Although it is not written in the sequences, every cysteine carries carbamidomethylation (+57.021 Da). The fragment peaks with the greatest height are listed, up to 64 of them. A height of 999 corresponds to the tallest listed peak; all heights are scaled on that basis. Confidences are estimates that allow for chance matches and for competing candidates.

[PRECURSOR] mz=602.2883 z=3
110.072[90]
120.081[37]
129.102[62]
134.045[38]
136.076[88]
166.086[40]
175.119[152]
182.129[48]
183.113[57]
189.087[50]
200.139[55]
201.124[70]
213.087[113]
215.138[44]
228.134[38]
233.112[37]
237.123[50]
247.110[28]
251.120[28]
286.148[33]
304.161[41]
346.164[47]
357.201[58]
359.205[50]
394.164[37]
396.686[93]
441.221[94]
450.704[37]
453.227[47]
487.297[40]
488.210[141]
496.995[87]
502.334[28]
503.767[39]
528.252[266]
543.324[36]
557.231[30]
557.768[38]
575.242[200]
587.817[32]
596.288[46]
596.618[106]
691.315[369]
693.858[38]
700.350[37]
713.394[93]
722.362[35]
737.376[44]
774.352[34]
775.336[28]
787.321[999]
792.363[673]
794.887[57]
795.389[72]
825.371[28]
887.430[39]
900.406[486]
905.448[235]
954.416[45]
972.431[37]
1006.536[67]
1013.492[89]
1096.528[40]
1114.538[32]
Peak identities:
Imm-H 110.07
Imm-Y 136.08
y1 175.12
internal PD 213.09
internal LT 215.14
y2-H2O 286.15
y2 304.16
y5++ 346.16
b7++ 394.16
y6++ 396.69
y3 441.22
b8++ 450.70
y7++ 453.23
b4 488.21
y4 528.25
b5-H2O 557.23
b10++ 557.77
b5 575.24
precursor-H2O+++ 596.29
y5 691.32
y6-H2O 774.35
y6-NH3 775.34
b7 787.32
y6 792.36
y7-H2O 887.43
b8 900.41
y7 905.45
b9 1013.49
b10-H2O 1096.53
b10 1114.54
Leading candidate: RSEDSPDILTYSHER
Assignment confidence: 99%
Lower-ranked matches: n/a
Mods: none | Error: +2.4 ppm | Matched intensity: 74% | Backbone bonds with an ion: 10 of 14 | Protein: Fanconi anemia group M protein (FANCM, Q8IYD8) | Protein positions: 270-284 | Order not fixed by the main ion series: R1-D4, P6-D7

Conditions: The sample was obtained from Homo sapiens. Spectra were acquired by HCD fragmentation.